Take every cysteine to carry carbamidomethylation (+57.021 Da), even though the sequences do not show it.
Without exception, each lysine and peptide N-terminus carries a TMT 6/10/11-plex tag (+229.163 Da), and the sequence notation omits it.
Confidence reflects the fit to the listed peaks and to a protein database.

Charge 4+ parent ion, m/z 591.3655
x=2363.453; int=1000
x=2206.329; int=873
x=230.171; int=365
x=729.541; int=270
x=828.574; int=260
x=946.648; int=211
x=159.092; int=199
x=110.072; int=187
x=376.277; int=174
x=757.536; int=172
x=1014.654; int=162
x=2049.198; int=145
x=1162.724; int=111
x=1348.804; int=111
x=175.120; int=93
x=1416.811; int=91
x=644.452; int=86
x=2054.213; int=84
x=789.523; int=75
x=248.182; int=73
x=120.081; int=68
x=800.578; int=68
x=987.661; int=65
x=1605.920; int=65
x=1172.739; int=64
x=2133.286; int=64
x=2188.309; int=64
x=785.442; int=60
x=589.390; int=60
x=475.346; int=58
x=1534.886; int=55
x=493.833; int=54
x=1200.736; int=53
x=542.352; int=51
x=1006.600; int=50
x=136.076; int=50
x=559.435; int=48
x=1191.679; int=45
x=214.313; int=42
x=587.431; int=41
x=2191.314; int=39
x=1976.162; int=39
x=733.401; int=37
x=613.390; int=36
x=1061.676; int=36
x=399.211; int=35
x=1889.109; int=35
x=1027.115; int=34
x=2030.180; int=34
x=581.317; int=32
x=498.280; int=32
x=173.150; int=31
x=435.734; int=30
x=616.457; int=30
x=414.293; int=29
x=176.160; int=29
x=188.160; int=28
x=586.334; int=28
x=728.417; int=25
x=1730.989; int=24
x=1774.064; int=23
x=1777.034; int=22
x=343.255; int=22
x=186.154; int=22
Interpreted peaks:
376.277	y1
475.346	y2
589.390	y3
946.648	y4
1061.676	y5
1162.724	y6
1348.804	y7
1534.886	y8
1605.920	y9
587.431	b1
644.452	b2
757.536	b3
828.574	b4
1014.654	b5
1200.736	b6
1416.811	b8
1774.064	b9
559.435	a1
616.457	a2
729.541	a3
800.578	a4
1172.739	a6
159.092	immonium W
230.171	intact tag
Candidate: KGIAWWTDKNVK
ID confidence: 99%
Modified residues: only the fixed ones | Chemical formula: C100[13C]16H184N22[15N]4O25 | Theoretical neutral mass: 2361.4344 Da | Cleavages seen: 11 of 11 | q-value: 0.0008 | Source protein: Cell cycle control protein 50A (TMEM30A, Q9NV96) | Residues: 202-213 | Residues the ladder does not order: none

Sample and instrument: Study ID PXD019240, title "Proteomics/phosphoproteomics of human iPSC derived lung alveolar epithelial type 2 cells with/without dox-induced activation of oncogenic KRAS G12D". Sampled organism(s): Homo sapiens. Sample conditions: strain: iPSC line with NKX2-1 GFP and SFTPC tdTomato reporters; material: iPSC-derived alveolar epithelial type 2 cells; genotype: doxycycline-inducible KRAS G12D in AAVS1; extract: whole proteome; tmt mix: doxycycline vs vehicle. For digestion, trypsin was used. The measurements were made on Q Exactive HF-X. The peak lists were processed by MaxQuant, which moves fragments of known charge to their 1+ m/z.